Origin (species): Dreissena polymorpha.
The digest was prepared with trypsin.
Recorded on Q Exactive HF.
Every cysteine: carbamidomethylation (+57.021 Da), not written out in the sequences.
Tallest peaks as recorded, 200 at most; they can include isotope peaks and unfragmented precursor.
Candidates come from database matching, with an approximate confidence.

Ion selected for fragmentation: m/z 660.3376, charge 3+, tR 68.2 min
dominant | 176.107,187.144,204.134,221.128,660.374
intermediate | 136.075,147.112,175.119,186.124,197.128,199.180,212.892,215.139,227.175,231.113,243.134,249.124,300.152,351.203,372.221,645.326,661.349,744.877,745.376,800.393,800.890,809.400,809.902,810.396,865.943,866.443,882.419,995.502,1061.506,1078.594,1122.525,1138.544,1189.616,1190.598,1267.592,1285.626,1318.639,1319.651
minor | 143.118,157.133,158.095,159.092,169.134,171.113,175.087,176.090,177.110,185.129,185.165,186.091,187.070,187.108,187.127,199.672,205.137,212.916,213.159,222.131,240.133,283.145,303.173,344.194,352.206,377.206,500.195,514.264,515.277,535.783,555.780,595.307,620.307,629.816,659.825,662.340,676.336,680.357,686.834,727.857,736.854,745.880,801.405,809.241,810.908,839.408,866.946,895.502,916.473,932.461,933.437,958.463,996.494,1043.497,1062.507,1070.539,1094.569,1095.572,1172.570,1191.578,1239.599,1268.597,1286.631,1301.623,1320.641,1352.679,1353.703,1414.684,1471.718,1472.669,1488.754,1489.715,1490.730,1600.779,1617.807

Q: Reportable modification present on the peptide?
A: No, there is none to report.

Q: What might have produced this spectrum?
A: FTIEGLEKERDFYFGK (confidence 0.99)

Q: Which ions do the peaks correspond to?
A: 136.075 is immonium Y, 143.118 is internal GL-CO, 147.112 is y1, 171.113 is internal GL, 176.107 is y3++, 186.124 is y2-H2O, 187.070 is internal EG, 187.108 is y2-NH3, 187.127 is y2-H2O 13C, 187.144 is internal TI-CO, 197.128 is internal TI-H2O, 204.134 is y2, 205.137 is y2 13C, 215.139 is internal TI, 221.128 is a2, 222.131 is a2 13C, 231.113 is b2-H2O, 243.134 is internal IE, 249.124 is b2, 344.194 is b3-H2O, 351.203 is y3, 352.206 is y3 13C, 514.264 is y4, 595.307 is y9++, 744.877 is y12++, 745.376 is y12++ 13C, 745.880 is y12++ 13C2, 800.393 is y13-H2O++, 800.890 is y13-H2O++ 13C, 809.400 is y13++, 809.902 is y13++ 13C, 810.396 is y13++ 13C2, 865.943 is y14++, 866.443 is y14++ 13C, 866.946 is y14++ 13C2, 916.473 is y15++, 932.461 is y7, 1043.497 is y8-H2O, 1061.506 is y8, 1062.507 is y8 13C, 1172.570 is y9-NH3, 1189.616 is y9, 1301.623 is b11-NH3, 1414.684 is y11-NH3, 1471.718 is y12-NH3, 1488.754 is y12, 1600.779 is y13-NH3, 1617.807 is y13